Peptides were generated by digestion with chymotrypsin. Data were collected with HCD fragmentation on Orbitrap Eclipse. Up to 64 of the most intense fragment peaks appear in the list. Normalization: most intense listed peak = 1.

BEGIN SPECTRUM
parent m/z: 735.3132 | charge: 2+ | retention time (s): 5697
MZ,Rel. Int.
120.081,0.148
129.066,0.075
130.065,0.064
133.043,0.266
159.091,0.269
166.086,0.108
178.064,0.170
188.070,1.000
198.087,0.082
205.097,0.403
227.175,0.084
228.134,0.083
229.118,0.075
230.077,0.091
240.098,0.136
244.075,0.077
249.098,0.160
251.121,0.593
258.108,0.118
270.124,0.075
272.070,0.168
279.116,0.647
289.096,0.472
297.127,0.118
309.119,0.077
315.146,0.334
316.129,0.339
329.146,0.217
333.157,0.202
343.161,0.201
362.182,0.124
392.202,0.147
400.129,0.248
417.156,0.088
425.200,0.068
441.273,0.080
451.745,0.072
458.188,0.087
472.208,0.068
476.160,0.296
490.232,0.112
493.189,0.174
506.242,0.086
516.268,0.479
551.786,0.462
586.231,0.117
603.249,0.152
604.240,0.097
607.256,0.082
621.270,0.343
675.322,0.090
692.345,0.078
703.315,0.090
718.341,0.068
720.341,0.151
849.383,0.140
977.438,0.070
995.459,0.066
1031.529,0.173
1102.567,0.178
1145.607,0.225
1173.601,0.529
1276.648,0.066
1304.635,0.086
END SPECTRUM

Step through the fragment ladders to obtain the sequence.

The precursor at m/z 735.3132, charge 2+, has a neutral mass of 1468.612 Da.

Reading from the C-terminal end, the y series starts at water plus a proton (19.018):
y1 205.097: +186.079 = W
y2 333.157: +128.060 = Q
y3 493.189: +160.032 = C(+57.02)
MH+ exceeds the last y ion by 976.43, corresponding to a stretch of undetermined residues

The b ions, taken from the N-terminus, build up from a proton (1.007):
b2 279.116: +278.109 = a gap, perhaps D + Y, or F + M
b3 392.202: +113.086 = L/I
b4 506.242: +114.040 = N
b5 621.270: +115.028 = D
b6 720.341: +99.071 = V
b7 849.383: +129.042 = E
b8 977.438: +128.055 = Q
Going from the last b ion to the whole peptide (MH+ minus water): 474.17 = a stretch of undetermined residues

From these steps alone: (278.109 Da)LNDVEQC[Carbamidomethyl]QW. L is written for L/I.

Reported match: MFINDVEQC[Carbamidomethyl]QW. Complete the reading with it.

- MF: calculated 278.109, observed 278.109
Its calculated mass is 1468.612 Da, and the precursor gives 1468.612.

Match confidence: 0.99
Fragment annotation:
m/z 120.081: imm. F
m/z 133.043: imm. C(cam)
m/z 159.091: imm. W
m/z 205.097: y1
m/z 251.121: a2
m/z 279.116: b2
m/z 315.146: y2-H2O
m/z 316.129: y2-NH3
m/z 329.146: NDV internal
m/z 333.157: y2
m/z 343.161: IND internal
m/z 392.202: b3
m/z 417.156: QC[Carbamidomethyl]Q internal
m/z 458.188: NDVE internal
m/z 472.208: DVEQ internal
m/z 476.160: y3-NH3
m/z 490.232: FIND internal
m/z 493.189: y3
m/z 506.242: b4
m/z 604.240: b5-NH3
m/z 621.270: b5
m/z 692.345: a6
m/z 703.315: b6-NH3
m/z 720.341: b6
m/z 849.383: b7
m/z 977.438: b8